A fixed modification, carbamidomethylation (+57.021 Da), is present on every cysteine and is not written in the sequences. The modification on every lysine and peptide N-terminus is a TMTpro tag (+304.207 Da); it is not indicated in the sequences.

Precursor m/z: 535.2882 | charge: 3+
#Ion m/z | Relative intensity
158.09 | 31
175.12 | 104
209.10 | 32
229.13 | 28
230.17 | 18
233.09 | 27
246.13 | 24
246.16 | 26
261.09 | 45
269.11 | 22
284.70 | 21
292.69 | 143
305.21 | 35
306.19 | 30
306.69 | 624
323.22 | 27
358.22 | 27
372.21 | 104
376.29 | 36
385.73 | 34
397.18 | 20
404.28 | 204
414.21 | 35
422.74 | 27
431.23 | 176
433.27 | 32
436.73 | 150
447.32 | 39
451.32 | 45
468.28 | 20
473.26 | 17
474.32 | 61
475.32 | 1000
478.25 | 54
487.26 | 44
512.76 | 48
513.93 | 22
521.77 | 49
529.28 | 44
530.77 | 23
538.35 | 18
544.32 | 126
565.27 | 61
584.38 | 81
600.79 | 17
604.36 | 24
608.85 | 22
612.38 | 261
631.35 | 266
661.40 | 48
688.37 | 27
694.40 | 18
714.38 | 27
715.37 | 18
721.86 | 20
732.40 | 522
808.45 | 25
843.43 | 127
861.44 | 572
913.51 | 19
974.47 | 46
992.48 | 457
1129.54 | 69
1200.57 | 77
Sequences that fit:
1. VAHMETSLGQAR | near certain, 99%
Modifications: only the fixed ones
Elemental formula: C61[13C]7H115N19[15N]2O21S
Intensity explained: 87%
Bonds covered: 10 of 11
Observed mass: 1602.843 Da
Order not fixed by the main ion series: G9-Q10
Ions assigned:
b2	475.32
b3++	306.69
y8	861.44
y7	732.40
y9	992.48
y6	631.35
b3	612.38
b1	404.28
y4	431.23
b5++	436.73
y8-H2O	843.43
y5	544.32
b4++	372.21
y1	175.12
a3	584.38
y11	1200.57
y10	1129.54
y10++	565.27
b6-H2O++	478.25
b7-H2O++	521.77
y9-H2O	974.47
ME internal	261.09
p-H2O+++	529.28
b6++	487.26
a2	447.32
a1	376.29
whole tag	305.21
y4-NH3	414.21
AH internal	209.10
y1-NH3	158.09
y2-NH3	229.13
y7-H2O	714.38
ME-CO internal	233.09
y2	246.16
b7++	530.77
HM internal	269.11
b11++	715.37
y11++	600.79

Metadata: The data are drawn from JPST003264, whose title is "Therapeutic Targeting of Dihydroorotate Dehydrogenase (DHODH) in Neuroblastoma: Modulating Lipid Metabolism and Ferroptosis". Organism(s): Homo sapiens. The sample: strain: SK-N-BE(2)C; material: cells; medium: DMEM with 10% fetal bovine serum; mixed conditions: Regorafenib vs DMSO vehicle, DHODH shRNA knockdown vs LacZ control; fraction: fraction 7. Digestion: trypsin. Fragmentation: HCD; instrument: Orbitrap Fusion Lumos.